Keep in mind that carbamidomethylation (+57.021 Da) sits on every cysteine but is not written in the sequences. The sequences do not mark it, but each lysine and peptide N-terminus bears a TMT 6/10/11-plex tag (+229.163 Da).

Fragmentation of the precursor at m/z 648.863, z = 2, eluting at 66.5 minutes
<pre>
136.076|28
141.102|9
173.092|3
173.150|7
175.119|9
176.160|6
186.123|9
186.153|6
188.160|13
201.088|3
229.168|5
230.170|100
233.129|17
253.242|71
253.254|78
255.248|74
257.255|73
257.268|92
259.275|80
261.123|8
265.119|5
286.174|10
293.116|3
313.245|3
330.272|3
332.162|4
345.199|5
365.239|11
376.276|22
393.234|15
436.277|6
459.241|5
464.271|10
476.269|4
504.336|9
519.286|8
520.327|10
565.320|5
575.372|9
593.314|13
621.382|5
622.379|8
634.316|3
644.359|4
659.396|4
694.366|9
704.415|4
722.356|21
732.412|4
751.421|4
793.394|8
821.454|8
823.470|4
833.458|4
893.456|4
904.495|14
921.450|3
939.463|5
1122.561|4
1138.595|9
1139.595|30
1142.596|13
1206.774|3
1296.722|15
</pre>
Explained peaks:
- y1, 376.276
- y2, 504.336
- y3, 575.372
- y4, 704.415
- y5, 833.458
- y6, 904.495
- b1, 393.234
- b2, 464.271
- b3, 593.314
- b4, 722.356
- b5, 793.394
- b6, 921.450
- a1, 365.239
- a2, 436.277
- a3, 565.320
- a4, 694.366
- a6, 893.456
- parent, 1296.722
- Y immonium, 136.076
- whole tag, 230.170
Top hit: YAEEAQK (prob. 99%)
Elemental formula: C52[13C]8H95N11[15N]2O18
Monoisotopic mass: 1295.7127 Da
Matched intensity: 30%
Cleavages seen: 6 of 6
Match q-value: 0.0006
Taxon: Mytilus galloprovincialis
Neutral mass: 1295.711 Da

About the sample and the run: Biological source: Mytilus galloprovincialis. Recorded for this sample: material: oocytes; multiplexed conditions: seawater control, DMSO 1.5 M, ethylene glycol 1.5 M, each cryoprotectant with flash freezing or monitored slow freezing; fraction: 2. Digestion was done with trypsin. Mass spectrometer: LTQ Orbitrap Elite.